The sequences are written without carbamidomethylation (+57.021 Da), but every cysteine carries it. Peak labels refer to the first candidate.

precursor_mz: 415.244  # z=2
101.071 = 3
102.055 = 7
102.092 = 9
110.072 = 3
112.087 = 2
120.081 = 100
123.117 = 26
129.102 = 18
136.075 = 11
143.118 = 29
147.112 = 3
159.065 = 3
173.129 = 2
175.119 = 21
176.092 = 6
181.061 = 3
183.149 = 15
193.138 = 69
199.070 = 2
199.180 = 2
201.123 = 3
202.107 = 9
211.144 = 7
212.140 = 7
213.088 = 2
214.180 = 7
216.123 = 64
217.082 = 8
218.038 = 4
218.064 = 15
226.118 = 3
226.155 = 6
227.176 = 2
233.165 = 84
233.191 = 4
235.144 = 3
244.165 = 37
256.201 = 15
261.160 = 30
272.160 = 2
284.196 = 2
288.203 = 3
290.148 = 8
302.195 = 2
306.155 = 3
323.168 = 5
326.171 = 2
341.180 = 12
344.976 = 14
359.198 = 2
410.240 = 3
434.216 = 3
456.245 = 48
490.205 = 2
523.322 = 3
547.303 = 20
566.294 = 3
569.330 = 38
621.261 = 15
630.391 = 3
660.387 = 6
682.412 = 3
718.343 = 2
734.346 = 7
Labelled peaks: {"147.112": "y1+", "244.165": "y2+", "456.245": "y4+", "569.330": "y5+", "682.412": "y6+", "261.160": "b2+", "129.102": "y1-H2O+", "226.155": "y2-H2O+", "341.180": "y3-H2O+", "233.165": "a2+", "183.149": "int(IP-CO)", "199.180": "int(II-CO)", "211.144": "int(IP)", "213.088": "int(PS(fo))", "227.176": "int(II)", "326.171": "int(IPS(fo))", "120.081": "imm. F"}
Candidate: FIIPS(fo)PK
Confidence: fairly confident, 90%
Elemental formula: C41H64N8O10 | Theoretical neutral mass: 828.4745 Da | Explained intensity: 48% | Cleavages seen: 5 of 6 | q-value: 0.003 | Protein match: Apolipoprotein B-100 (APOB, P04114) | Location: 924-930 | Taxon: Homo sapiens | Neutral mass: 828.473 Da | Stretches of unproven order: P4-S5

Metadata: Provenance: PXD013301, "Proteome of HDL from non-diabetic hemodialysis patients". The sample was obtained from Homo sapiens. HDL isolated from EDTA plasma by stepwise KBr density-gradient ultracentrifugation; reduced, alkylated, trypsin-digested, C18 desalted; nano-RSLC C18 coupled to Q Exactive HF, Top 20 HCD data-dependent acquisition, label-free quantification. Recorded for this sample: material: HDL from plasma; clinical group: hemodialysis, non-diabetic. Peptides were generated by digestion with trypsin.